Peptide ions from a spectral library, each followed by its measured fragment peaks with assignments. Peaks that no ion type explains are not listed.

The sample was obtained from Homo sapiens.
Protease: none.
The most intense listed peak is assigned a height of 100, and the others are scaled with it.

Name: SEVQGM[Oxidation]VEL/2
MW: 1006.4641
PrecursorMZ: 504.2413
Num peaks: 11
132.102 68 y1
189.088 50 a2
217.082 100 b2
243.134 86 y2-H2O
316.151 18 b3
432.191 24 VQGM[Oxidation] internal
433.179 19 GM[Oxidation]VE internal
501.230 29 b5
630.254 31 b6-H2O
648.266 64 b6
747.335 21 b7
Match confidence: firm

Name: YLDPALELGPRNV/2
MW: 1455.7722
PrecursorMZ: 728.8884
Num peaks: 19
136.076 33 immonium Y
141.102 3 PA-CO internal
169.097 5 PA internal
185.092 3 DP-CO internal
213.087 4 DP internal
249.160 39 a2
277.155 6 b2
282.180 5 PAL internal
284.124 7 DPA internal
392.181 10 b3
411.224 5 PALE internal
485.282 8 y4
542.306 27 y5
655.394 17 y6
784.432 23 y7
897.514 15 y8
968.560 6 y9
1065.604 100 y10
1180.640 25 y11
Match confidence: firm